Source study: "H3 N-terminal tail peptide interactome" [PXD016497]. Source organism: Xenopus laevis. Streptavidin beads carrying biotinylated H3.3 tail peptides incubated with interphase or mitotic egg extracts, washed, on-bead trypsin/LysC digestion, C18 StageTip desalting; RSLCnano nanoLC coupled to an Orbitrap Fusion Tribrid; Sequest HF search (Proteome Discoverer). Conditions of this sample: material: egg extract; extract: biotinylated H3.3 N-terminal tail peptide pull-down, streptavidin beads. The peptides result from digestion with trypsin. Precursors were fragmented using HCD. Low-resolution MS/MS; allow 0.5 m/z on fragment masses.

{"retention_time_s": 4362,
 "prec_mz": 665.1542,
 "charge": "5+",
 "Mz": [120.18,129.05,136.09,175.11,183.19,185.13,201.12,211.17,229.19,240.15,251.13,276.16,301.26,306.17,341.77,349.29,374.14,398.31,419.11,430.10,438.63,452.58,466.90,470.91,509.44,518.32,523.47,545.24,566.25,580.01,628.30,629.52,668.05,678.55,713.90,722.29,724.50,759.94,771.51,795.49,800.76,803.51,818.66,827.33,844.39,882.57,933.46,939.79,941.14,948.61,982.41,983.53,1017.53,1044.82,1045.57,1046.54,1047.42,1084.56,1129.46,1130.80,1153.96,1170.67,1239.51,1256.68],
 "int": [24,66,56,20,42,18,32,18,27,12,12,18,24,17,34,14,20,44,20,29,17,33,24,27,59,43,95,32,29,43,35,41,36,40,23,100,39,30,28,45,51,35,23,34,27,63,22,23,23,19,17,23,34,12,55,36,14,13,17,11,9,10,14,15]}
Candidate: LKEREEFLLPIYHQVAVQFADLHDTPGR [0.50]; LKEREEFLIPIYHQVAVQFADLHDTPGR [0.50]
Mass alone cannot separate the I and L versions.
Measured neutral mass: 3320.735 Da
Peak annotations, taking the likeliest candidate:
m/z 120.18: Imm-F
m/z 136.09: Imm-Y
m/z 175.11: y1
m/z 341.77: y6 2+
m/z 398.31: y7 2+
m/z 430.10: y4
m/z 466.90: b7 2+
m/z 509.44: y14 3+ or b4-H2O
m/z 523.47: b8 2+
m/z 545.24: y5
m/z 580.01: b9 2+
m/z 678.55: y12 2+
m/z 713.90: y13 2+
m/z 722.29: y19 3+
m/z 759.94: y20 3+
m/z 795.49: y7
m/z 818.66: y15-H2O 2+
m/z 827.33: y15 2+
m/z 939.79: b15-H2O 2+
m/z 948.61: b15 2+
m/z 1045.57: b8
m/z 1046.54: b8 isotope
m/z 1239.51: y11-NH3
m/z 1256.68: y11